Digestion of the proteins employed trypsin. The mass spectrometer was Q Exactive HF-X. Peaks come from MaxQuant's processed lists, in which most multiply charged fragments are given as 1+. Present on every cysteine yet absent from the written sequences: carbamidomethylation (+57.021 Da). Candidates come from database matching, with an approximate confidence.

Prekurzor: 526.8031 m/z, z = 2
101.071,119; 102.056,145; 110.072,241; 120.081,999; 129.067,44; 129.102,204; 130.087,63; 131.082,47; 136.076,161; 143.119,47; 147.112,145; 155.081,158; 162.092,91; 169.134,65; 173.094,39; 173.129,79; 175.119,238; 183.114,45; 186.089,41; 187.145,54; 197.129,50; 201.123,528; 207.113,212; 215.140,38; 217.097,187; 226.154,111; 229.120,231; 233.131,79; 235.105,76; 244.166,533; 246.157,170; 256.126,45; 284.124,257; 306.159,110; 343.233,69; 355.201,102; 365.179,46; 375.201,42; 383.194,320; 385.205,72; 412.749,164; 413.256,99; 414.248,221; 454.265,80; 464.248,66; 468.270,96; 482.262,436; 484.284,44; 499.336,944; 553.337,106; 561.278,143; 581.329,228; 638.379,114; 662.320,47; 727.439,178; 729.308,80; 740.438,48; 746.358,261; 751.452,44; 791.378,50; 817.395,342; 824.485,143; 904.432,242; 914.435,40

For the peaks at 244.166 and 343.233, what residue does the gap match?
It works out to 99.067, which fits valine (V) (residue mass 99.068).

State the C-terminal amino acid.
Lysine, K.

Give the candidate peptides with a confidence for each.
  VEPGEVVVPK (prob. 0.99)

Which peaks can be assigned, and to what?
imm(E)	102.06
y1-H2O	129.10
y1-NH3	130.09
y1	147.11
a2	201.12
y2-H2O	226.15
b2	229.12
y2	244.17
int(EPG)	284.12
y3	343.23
a4	355.20
b4-H2O	365.18
b4	383.19
y8++	412.75
y9-H2O++	468.27
int(PGEVV)	482.26
int(PGEVVV)	581.33
y7	727.44
y8	824.49

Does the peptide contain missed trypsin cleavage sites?
No missed cleavages.

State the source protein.
Poly [ADP-ribose] polymerase 1 (Parp1, P27008), residues 488 to 497.

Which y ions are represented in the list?
y1, y2, y3, y7 and y8.

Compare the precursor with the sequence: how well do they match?
The expected m/z is 526.8030, making the error +0.3 ppm.